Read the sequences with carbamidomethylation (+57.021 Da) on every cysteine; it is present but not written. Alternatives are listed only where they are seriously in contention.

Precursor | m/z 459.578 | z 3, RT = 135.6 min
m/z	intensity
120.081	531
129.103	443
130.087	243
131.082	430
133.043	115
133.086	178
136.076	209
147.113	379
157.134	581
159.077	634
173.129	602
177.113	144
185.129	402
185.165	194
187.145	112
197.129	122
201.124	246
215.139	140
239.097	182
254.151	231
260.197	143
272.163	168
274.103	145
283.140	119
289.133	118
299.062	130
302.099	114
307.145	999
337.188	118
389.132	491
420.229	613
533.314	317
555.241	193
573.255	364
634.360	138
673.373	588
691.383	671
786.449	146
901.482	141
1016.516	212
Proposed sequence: LASADDIGTLICK [99%]
Molecular formula: C58H101N15O21S
Monoisotopic mass: 1375.7017 Da
Bonds covered: 9 of 12
Precursor neutral mass: 1375.712 Da
Order not shown by the fragments: L1-A2, A4-D6
Ion assignments: y1-H2O (129.103); y1-NH3 (130.087); int(AS-CO) (131.082); Imm-C(cam) (133.043); y1 (147.113); a2 (157.134); int(AS) (159.077); b2 (185.129); int(TL-CO) (187.145); int(TL-H2O) (197.129); int(TL) (215.139); b3-H2O (254.151); b3 (272.163); int(SAD) (274.103); y2-H2O (289.133); int(ADD) (302.099); y2 (307.145); y6-H2O^2+ (337.188); int(SADD) (389.132); y3 (420.229); y4 (533.314); b6-H2O (555.241); b6 (573.255); y5 (634.360); y6-H2O (673.373); y6 (691.383); y8-H2O (901.482); y9-H2O (1016.516)

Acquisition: The sample was prepared from Homo sapiens. The sample: material: colorectal tissue, microdissected cells (FFPE); clinical group: adenoma. Protein digestion was performed with trypsin. MS/MS fragmentation: HCD.